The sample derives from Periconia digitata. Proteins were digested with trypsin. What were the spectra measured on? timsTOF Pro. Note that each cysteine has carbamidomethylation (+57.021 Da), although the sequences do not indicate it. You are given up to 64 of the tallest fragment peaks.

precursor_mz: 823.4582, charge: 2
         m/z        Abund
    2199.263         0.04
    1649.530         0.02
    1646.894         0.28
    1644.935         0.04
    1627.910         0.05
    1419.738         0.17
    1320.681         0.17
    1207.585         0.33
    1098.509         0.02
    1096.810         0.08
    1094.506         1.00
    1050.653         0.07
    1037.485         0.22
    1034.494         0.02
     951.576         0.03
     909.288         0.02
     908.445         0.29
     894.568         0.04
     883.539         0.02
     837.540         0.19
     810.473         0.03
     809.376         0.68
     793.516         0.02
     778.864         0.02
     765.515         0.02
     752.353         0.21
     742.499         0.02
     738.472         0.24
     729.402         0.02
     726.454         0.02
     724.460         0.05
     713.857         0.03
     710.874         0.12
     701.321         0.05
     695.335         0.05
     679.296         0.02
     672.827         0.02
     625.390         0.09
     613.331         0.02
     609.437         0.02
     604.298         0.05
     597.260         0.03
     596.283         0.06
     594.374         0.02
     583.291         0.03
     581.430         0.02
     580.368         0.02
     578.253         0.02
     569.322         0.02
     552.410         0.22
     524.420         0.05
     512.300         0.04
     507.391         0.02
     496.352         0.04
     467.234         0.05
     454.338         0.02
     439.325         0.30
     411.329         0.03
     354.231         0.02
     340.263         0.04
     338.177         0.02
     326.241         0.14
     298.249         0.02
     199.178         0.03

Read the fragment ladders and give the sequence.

The precursor's neutral mass is 1644.902 Da, given m/z 823.4582 and charge 2+.

y ladder (C-terminus first), start = water + proton (19.018):
y2 338.177: +319.159 = tentatively R + Y, order unknown
y? 695.335: +357.158 = an unassigned stretch
y? 752.353: +57.018 = G
y? 809.376: +57.023 = G
y? 908.445: +99.069 = V
y? 1037.485: +129.040 = E
y? 1094.506: +57.021 = G
y? 1207.585: +113.079 = L/I
y? 1320.681: +113.096 = L/I
y? 1419.738: +99.057 = V
End of the y ladder to MH+: 226.17 = perhaps L/I + L/I

The b ions, taken from the N-terminus, build up from a proton (1.007):
b? 326.241: +325.234 = an unassigned stretch
b? 439.325: +113.084 = L/I
b? 552.410: +113.085 = L/I
b? 609.437: +57.027 = G
b? 738.472: +129.035 = E
b? 837.540: +99.068 = V
b? 894.568: +57.028 = G
b? 951.576: +57.008 = G
b? 1050.653: +99.077 = V

Given the precursor mass, the b ion at 1050.653 and the y ion at 338.177 break bonds that are 258.09 apart: perhaps E + E

What the steps support is <gap 226.17>VLLGEVGGV<gap 258.09><gap 319.159>; they leave the rest open. Each L may be isoleucine.

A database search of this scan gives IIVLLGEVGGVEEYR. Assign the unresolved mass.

II weighs 226.168, for the gap of 226.17.
EE weighs 258.085, for the gap of 258.09.
YR weighs 319.164, for the gap of 319.159.
Calculated mass 1644.909 Da; observed 1644.902 Da.

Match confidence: 0.99
What each peak is: a2 (199.178), a3 (298.249), b3 (326.241), y2 (338.177), a4 (411.329), b4 (439.325), b5 (552.410), y4-H2O (578.253), y11++ (604.298), b6 (609.437), y5 (695.335), b7 (738.472), y6 (752.353), y7 (809.376), b8 (837.540), b9 (894.568), y8 (908.445), b10 (951.576), y9 (1037.485), b11 (1050.653), y10 (1094.506), y11 (1207.585), y12 (1320.681), y13 (1419.738)